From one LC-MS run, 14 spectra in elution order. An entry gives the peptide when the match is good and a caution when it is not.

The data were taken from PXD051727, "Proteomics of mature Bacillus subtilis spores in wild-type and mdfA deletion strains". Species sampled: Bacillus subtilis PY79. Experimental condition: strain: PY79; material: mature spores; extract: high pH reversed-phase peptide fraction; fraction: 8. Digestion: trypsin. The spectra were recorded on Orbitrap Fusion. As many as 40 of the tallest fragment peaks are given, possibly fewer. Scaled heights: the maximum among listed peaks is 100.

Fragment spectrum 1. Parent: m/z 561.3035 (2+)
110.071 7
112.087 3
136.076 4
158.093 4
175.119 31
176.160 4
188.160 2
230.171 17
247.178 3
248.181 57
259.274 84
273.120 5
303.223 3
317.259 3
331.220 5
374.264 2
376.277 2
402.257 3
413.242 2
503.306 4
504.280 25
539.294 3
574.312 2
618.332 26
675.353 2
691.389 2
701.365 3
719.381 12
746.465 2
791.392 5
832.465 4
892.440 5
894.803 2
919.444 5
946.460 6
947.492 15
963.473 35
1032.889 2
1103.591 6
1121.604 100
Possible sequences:
* [TMT6plex]-TATDTLDR	firm
Modified residues: a TMT 6/10/11-plex tag on the N-terminus; Bonds covered: 7 of 7; Species: Bacillus subtilis; Measured neutral mass: 1120.592 Da
Ions assigned: y(1) at 175.119, y(4) at 504.280, y(7) at 791.392, b(1) at 331.220, b(2) at 402.257, b(3) at 503.306, b(4) at 618.332, b(5) at 719.381, b(6) at 832.465, b(7) at 947.492, y(1)-NH3 at 158.093, y(2)-NH3 at 273.120, b(5)-H2O at 701.365, a(1) at 303.223, a(2) at 374.264, a(5) at 691.389, prec at 1121.604, immonium R-NH3 at 112.087, whole tag at 230.171

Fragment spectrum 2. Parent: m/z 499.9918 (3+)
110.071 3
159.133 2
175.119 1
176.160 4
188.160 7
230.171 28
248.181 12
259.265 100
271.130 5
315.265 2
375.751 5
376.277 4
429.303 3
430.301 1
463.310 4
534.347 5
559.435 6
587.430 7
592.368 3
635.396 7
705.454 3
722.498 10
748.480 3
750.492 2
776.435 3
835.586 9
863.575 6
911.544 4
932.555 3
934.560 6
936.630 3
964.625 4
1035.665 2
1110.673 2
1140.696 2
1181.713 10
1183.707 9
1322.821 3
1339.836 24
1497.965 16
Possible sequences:
* [TMT6plex]-K[TMT6plex]YLTASK[TMT6plex]	firm
Modified residues: a TMT 6/10/11-plex tag on the N-terminus, a TMT 6/10/11-plex tag on K1 and a TMT 6/10/11-plex tag on K7; Bonds covered: 6 of 6; Species: Bacillus subtilis; Measured neutral mass: 1496.954 Da
Ions assigned: y(1) at 376.277, y(2) at 463.310, y(3) at 534.347, y(4) at 635.396, y(5) at 748.480, y(6) at 911.544, b(1) at 587.430, b(2) at 750.492, b(2)^2+ at 375.751, b(3) at 863.575, b(4) at 964.625, b(5) at 1035.665, a(1) at 559.435, a(2) at 722.498, a(3) at 835.586, a(4) at 936.630, prec at 1497.965, whole tag at 230.171

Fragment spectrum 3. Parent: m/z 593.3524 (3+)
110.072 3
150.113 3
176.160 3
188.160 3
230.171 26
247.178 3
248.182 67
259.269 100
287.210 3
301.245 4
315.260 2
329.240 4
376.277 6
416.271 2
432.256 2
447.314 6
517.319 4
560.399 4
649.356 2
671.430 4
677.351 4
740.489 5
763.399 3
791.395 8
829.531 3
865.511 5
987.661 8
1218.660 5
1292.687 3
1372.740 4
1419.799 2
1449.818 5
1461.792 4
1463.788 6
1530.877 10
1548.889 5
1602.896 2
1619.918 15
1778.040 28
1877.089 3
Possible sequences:
* [TMT6plex]-TIK[TMT6plex]NC[Carbamidomethyl]SVTGLAR	tentative
* [TMT6plex]-SNSSIARMK[TMT6plex]GLR	speculative
Measured neutral mass: 1777.035 Da
Ions assigned under the best match: y(5) at 517.319, b(9) at 1419.799, prec at 1778.040, whole tag at 230.171

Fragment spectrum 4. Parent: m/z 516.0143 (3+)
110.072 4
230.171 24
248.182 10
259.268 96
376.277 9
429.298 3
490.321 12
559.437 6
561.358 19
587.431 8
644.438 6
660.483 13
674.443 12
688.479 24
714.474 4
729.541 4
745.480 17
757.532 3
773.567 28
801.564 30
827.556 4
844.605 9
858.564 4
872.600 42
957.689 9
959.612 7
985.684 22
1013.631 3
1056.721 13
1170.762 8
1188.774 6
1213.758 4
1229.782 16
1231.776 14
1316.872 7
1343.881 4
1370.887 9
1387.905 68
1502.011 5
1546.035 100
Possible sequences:
* [TMT6plex]-K[TMT6plex]TIALANK[TMT6plex]	firm
Modified residues: a TMT 6/10/11-plex tag on the N-terminus, a TMT 6/10/11-plex tag on K1 and a TMT 6/10/11-plex tag on K8; Bonds covered: 7 of 7; Species: Bacillus subtilis; Measured neutral mass: 1545.021 Da
Ions assigned: y(1) at 376.277, y(2) at 490.321, y(3) at 561.358, y(4) at 674.443, y(5) at 745.480, y(6) at 858.564, y(7) at 959.612, b(1) at 587.431, b(2) at 688.479, b(3) at 801.564, b(4) at 872.600, b(5) at 985.684, b(6) at 1056.721, b(7) at 1170.762, a(1) at 559.437, a(2) at 660.483, a(3) at 773.567, a(4) at 844.605, a(5) at 957.689, prec at 1546.035, whole tag at 230.171

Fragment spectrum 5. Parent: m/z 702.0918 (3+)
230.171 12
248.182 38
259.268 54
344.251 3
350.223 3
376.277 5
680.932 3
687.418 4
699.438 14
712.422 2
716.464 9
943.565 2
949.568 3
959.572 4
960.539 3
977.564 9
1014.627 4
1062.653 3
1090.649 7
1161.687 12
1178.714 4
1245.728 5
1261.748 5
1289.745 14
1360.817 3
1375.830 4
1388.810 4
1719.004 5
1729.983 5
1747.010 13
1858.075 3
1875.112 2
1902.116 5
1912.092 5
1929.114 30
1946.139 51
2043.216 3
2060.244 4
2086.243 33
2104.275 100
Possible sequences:
* [TMT6plex]-RTIEFTIAQVPSRK[TMT6plex]	firm
Modified residues: a TMT 6/10/11-plex tag on the N-terminus and a TMT 6/10/11-plex tag on K14; Bonds covered: 8 of 13; Species: Bacillus subtilis; Measured neutral mass: 2103.254 Da
Ions assigned: y(1) at 376.277, y(4) at 716.464, y(7) at 1014.627, y(10) at 1375.830, y(13) at 1719.004, b(6) at 977.564, b(7) at 1090.649, b(8) at 1161.687, b(9) at 1289.745, b(10) at 1388.810, y(4)-NH3 at 699.438, y(4)-NH3^2+ at 350.223, b(4)-NH3 at 712.422, b(6)-NH3 at 960.539, a(6) at 949.568, a(7) at 1062.653, a(9) at 1261.748, a(10) at 1360.817, prec at 2104.275, whole tag at 230.171

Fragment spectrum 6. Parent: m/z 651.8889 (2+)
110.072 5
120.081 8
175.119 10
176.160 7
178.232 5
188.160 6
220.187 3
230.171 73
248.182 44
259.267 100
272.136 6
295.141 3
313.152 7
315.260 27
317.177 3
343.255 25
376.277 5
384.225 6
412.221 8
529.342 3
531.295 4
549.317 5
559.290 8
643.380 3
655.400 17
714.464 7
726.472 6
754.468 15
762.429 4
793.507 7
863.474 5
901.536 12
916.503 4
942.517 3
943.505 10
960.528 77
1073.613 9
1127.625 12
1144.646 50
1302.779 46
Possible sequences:
* [TMT6plex]-LPTNVFINR	tentative
* [TMT6plex]-LPTNVFLNR	tentative
Measured neutral mass: 1301.763 Da
Ions assigned under the best match: y(1) at 175.119, y(4) at 549.317, y(6) at 762.429, y(7) at 863.474, y(8) at 960.528, b(1) at 343.255, b(4) at 655.400, b(5) at 754.468, b(6) at 901.536, y(2)-NH3 at 272.136, y(8)-H2O at 942.517, y(8)-NH3 at 943.505, a(1) at 315.260, a(5) at 726.472, prec-NH3^2+ at 643.380, prec at 1302.779, PTN-H2O internal at 295.141, PTN internal at 313.152, PTNV internal at 412.221, PTNVF internal at 559.290, immonium F at 120.081, whole tag at 230.171

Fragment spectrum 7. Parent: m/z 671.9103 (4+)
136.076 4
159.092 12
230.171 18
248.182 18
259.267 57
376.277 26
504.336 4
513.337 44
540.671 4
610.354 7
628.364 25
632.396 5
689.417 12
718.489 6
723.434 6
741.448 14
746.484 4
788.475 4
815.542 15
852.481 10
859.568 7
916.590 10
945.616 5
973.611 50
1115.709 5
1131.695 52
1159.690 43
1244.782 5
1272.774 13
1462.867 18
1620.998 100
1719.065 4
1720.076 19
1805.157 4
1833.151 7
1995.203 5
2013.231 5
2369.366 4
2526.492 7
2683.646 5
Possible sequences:
* [TMT6plex]-K[TMT6plex]IDVSK[TMT6plex]FDVIYGGAQK[TMT6plex]	firm
Modified residues: a TMT 6/10/11-plex tag on the N-terminus, a TMT 6/10/11-plex tag on K1, a TMT 6/10/11-plex tag on K6 and a TMT 6/10/11-plex tag on K16; Bonds covered: 8 of 15; Species: Bacillus subtilis; Measured neutral mass: 2683.612 Da
Ions assigned: y(1) at 376.277, y(2) at 504.336, y(4) at 632.396, y(5) at 689.417, y(6) at 852.481, b(3) at 815.542, b(8) at 1620.998, b(9) at 1720.076, b(10) at 1833.151, a(10) at 1805.157, immonium Y at 136.076, whole tag at 230.171

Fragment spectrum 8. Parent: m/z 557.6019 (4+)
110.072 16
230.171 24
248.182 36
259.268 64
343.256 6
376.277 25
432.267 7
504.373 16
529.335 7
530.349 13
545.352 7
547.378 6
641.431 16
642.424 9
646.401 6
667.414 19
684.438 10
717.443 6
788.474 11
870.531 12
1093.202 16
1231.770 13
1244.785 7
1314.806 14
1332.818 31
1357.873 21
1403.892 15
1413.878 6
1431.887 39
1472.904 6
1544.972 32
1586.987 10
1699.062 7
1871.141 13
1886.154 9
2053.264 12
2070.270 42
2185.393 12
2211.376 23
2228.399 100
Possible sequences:
* [TMT6plex]-IWILDINSK[TMT6plex]PGRK[TMT6plex]	good
Modified residues: a TMT 6/10/11-plex tag on the N-terminus, a TMT 6/10/11-plex tag on K9 and a TMT 6/10/11-plex tag on K13; Bonds covered: 7 of 12; Species: Bacillus subtilis; Measured neutral mass: 2226.378 Da
Ions assigned: y(1) at 376.277, y(7) at 1244.785, y(8) at 1357.873, y(9) at 1472.904, y(11) at 1699.062, b(1) at 343.256, b(2) at 529.335, b(3) at 642.424, b(5) at 870.531, whole tag at 230.171

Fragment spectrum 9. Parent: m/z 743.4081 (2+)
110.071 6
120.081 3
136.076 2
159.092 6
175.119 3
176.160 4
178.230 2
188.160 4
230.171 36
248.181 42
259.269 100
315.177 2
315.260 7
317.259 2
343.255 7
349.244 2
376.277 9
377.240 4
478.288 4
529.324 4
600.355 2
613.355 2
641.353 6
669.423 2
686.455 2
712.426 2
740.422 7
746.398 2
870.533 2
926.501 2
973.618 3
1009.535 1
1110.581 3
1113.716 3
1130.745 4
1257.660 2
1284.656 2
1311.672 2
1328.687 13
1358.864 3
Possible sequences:
* [TMT6plex]-FTYVWLTNGR	good
Modified residues: a TMT 6/10/11-plex tag on the N-terminus; Bonds covered: 6 of 9; Measured neutral mass: 1484.802 Da
Ions assigned: y(1) at 175.119, y(6) at 746.398, b(1) at 377.240, b(2) at 478.288, b(3) at 641.353, b(4) at 740.422, b(5) at 926.501, a(1) at 349.244, a(3) at 613.355, a(4) at 712.426, immonium F at 120.081, immonium Y at 136.076, immonium W at 159.092, whole tag at 230.171

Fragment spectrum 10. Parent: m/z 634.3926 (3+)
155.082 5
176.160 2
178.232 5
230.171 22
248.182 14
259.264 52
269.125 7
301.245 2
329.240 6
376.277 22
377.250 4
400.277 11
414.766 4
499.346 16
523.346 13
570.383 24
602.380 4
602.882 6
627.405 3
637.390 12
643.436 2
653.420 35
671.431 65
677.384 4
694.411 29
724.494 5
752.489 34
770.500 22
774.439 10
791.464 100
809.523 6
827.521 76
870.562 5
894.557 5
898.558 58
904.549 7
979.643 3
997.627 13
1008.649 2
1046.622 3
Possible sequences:
* [TMT6plex]-VAVATVGAVLPGNFK[TMT6plex]	firm
Modified residues: a TMT 6/10/11-plex tag on the N-terminus and a TMT 6/10/11-plex tag on K15; Bonds covered: 14 of 14; Species: Bacillus subtilis; Measured neutral mass: 1900.156 Da
Ions assigned: y(1) at 376.277, y(2) at 523.346, y(3) at 637.390, y(4) at 694.411, y(5) at 791.464, y(6) at 904.549, b(1) at 329.240, b(2) at 400.277, b(3) at 499.346, b(4) at 570.383, b(5) at 671.431, b(6) at 770.500, b(7) at 827.521, b(8) at 898.558, b(9) at 997.627, y(4)-NH3 at 677.384, y(5)-NH3 at 774.439, b(5)-H2O at 653.420, b(6)-H2O at 752.489, a(1) at 301.245, a(5) at 643.436, a(8) at 870.562, PG internal at 155.082, PGN internal at 269.125, whole tag at 230.171

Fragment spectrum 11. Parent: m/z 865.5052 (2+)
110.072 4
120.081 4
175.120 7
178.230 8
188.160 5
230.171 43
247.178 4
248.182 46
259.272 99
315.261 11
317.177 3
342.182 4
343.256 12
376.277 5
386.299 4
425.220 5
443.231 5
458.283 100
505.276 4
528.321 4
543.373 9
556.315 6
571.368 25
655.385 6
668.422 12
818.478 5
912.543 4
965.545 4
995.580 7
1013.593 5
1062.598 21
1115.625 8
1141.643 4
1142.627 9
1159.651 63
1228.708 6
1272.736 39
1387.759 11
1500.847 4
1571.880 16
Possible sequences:
* [TMT6plex]-LDLPPFTLVGATTR	firm
Modified residues: a TMT 6/10/11-plex tag on the N-terminus; Bonds covered: 9 of 13; Species: Bacillus subtilis; Measured neutral mass: 1728.996 Da
Ions assigned: y(1) at 175.120, y(5) at 505.276, y(8) at 818.478, y(9) at 965.545, y(10) at 1062.598, y(11) at 1159.651, y(12) at 1272.736, y(13) at 1387.759, b(1) at 343.256, b(2) at 458.283, b(3) at 571.368, b(4) at 668.422, b(6) at 912.543, b(7) at 1013.593, y(11)-H2O at 1141.643, y(11)-NH3 at 1142.627, b(7)-H2O at 995.580, a(1) at 315.261, a(3) at 543.373, PPF internal at 342.182, PPFT internal at 443.231, PPFTL internal at 556.315, PPFTLV internal at 655.385, immonium F at 120.081, whole tag at 230.171

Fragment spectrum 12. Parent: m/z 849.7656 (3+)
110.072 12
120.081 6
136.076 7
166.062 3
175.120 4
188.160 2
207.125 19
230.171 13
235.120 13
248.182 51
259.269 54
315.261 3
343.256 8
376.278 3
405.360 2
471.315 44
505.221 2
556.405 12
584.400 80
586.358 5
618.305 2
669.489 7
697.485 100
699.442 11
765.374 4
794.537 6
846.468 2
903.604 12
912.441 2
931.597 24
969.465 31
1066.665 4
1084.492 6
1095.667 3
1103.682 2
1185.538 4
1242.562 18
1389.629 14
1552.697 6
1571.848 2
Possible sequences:
* [TMT6plex]-LQILPHYFGTDGFFIC[Carbamidomethyl]SM[Oxidation]R	good
Modified residues: a TMT 6/10/11-plex tag on the N-terminus, carbamidomethylation on C16 and oxidation on M18; Bonds covered: 8 of 18; Species: Bacillus subtilis; Measured neutral mass: 2546.275 Da
Ions assigned: y(1) at 175.120, b(1) at 343.256, b(2) at 471.315, b(3) at 584.400, b(4) at 697.485, b(5) at 794.537, b(6) at 931.597, b(12) at 1571.848, y(4)-CH4SO at 505.221, y(5)-CH4SO at 618.305, y(6)-CH4SO at 765.374, y(7)-CH4SO at 912.441, y(8)-CH4SO at 969.465, y(9)-CH4SO at 1084.492, y(10)-CH4SO at 1185.538, y(11)-CH4SO at 1242.562, y(12)-CH4SO at 1389.629, y(13)-CH4SO at 1552.697, a(1) at 315.261, a(3) at 556.405, a(4) at 669.489, a(6) at 903.604, PH-CO internal at 207.125, PH internal at 235.120, immonium H at 110.072, immonium F at 120.081, immonium Y at 136.076, whole tag at 230.171

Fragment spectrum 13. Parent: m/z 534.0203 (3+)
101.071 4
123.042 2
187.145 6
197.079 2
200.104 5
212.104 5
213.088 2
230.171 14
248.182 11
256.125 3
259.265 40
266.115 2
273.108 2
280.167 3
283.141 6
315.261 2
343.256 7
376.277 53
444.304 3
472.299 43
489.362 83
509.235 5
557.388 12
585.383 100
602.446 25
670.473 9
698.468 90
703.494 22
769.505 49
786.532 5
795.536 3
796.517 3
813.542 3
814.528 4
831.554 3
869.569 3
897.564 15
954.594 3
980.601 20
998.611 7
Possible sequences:
* [TMT6plex]-LELIAQTLLK[TMT6plex]	firm
Modified residues: a TMT 6/10/11-plex tag on the N-terminus and a TMT 6/10/11-plex tag on K10; Bonds covered: 9 of 9; Species: Bacillus subtilis; Measured neutral mass: 1599.039 Da
Ions assigned: y(1) at 376.277, y(2) at 489.362, y(3) at 602.446, y(4) at 703.494, y(5) at 831.554, b(1) at 343.256, b(2) at 472.299, b(3) at 585.383, b(4) at 698.468, b(5) at 769.505, b(6) at 897.564, b(7) at 998.611, y(5)-H2O at 813.542, y(5)-NH3 at 814.528, b(7)-H2O at 980.601, a(1) at 315.261, a(2) at 444.304, a(3) at 557.388, a(4) at 670.473, a(6) at 869.569, AQ internal at 200.104, immonium Q at 101.071, whole tag at 230.171

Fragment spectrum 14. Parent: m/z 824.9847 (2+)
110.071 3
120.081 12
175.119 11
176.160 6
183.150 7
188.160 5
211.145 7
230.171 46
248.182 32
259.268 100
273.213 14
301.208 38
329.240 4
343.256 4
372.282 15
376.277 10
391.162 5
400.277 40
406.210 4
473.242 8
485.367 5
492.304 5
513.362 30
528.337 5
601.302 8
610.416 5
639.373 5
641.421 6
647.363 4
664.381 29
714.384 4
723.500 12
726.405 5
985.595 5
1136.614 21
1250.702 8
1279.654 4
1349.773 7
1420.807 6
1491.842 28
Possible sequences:
* [TMT6plex]-AVLPIFDQIFTR	firm
Modified residues: a TMT 6/10/11-plex tag on the N-terminus; Bonds covered: 7 of 11; Species: Bacillus subtilis; Measured neutral mass: 1647.955 Da
Ions assigned: y(1) at 175.119, y(5) at 664.381, y(9) at 1136.614, b(1) at 301.208, b(2) at 400.277, b(3) at 513.362, b(4) at 610.416, b(5) at 723.500, b(7) at 985.595, y(3)-NH3 at 406.210, a(1) at 273.213, a(2) at 372.282, a(3) at 485.367, LP-CO internal at 183.150, LP internal at 211.145, FDQ internal at 391.162, PIFD internal at 473.242, PIFDQ internal at 601.302, PIFDQI internal at 714.384, immonium F at 120.081, whole tag at 230.171